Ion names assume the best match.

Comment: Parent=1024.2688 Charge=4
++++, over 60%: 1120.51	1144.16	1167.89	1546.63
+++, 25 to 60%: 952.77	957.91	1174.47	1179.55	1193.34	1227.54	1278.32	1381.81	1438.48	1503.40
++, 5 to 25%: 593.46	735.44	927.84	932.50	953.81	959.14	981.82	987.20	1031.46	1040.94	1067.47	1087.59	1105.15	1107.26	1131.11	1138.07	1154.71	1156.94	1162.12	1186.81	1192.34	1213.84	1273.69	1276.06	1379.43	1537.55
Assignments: nothing assigned
Possible peptides: unknown

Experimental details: The sample originates from Homo sapiens. Sample conditions: extract: chromatin immunoprecipitation, on-bead tryptic digest. Digestion was done with trypsin. Precursors were fragmented using CID; instrument: LTQ Orbitrap Velos. Fragment tolerance: 0.5 m/z.